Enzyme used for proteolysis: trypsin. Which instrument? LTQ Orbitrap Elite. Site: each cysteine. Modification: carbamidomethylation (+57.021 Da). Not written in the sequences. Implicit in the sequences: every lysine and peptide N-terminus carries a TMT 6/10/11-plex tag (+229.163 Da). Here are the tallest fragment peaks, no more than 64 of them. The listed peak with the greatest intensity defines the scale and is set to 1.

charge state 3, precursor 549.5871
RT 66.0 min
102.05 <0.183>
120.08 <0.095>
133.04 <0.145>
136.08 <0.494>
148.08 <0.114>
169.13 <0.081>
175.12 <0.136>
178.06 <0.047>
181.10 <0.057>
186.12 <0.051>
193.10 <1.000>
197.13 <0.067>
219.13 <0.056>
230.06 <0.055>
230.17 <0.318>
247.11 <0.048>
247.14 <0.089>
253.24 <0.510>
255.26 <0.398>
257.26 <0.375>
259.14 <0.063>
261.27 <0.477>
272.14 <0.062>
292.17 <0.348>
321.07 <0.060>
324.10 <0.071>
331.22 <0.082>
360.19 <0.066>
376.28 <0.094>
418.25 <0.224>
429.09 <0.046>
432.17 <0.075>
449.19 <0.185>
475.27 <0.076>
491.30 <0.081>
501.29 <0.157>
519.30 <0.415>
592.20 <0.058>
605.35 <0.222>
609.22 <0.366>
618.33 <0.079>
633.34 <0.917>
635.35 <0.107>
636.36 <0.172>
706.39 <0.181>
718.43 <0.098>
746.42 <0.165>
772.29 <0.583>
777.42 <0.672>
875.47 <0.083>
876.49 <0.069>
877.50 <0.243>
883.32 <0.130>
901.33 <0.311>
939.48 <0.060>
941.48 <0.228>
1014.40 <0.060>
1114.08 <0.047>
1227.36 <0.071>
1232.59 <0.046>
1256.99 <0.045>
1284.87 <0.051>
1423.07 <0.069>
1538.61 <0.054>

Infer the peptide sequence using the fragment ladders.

The precursor appears at m/z 549.5871 with charge 3+; its neutral mass is 1645.739 Da.

From a start of water plus a proton (19.018), the y ions read from the C-terminal end:
y1 175.12: +156.10 = R
y3 449.19: +274.07 = possibly C(+57.02) + N
y4 609.22: +160.03 = C(+57.02)
y5 772.29: +163.07 = Y
y6 901.33: +129.04 = E
Between the last y ion and the whole peptide (MH+): 745.42 = unidentified residues

b series, read from the N-terminus, beginning at a proton (1.007):
b1 331.22: +330.21 = T with the terminal +229.16
b2 418.25: +87.03 = S
b3 519.30: +101.05 = T
b4 633.34: +114.04 = N
b5 746.42: +113.08 = L/I
b6 875.47: +129.05 = E

These steps get as far as TSTNLEYC<gap 274.07>R, leaving the gaps open. L = Leu or Ile.

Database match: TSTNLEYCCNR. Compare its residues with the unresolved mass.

274.07 Da is C[Carbamidomethyl]N, whose residues add up to 274.074.
Its calculated mass is 1645.739 Da, and the precursor gives 1645.739.

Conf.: firm
Annotated peaks: 633.34 b4, 772.29 y5, 136.08 immonium Y, 519.30 b3, 609.22 y4, 230.17 tag ion, 901.33 y6, 418.25 b2, 605.35 a4, 449.19 y3, 102.05 immonium E, 746.42 b5, 501.29 b3-H2O, 133.04 immonium C(cam), 175.12 y1, 883.32 y6-H2O, 718.43 a5, 875.47 b6, 331.22 b1, 491.30 a3, 432.17 y3-NH3, 272.14 y2-NH3, 592.20 y4-NH3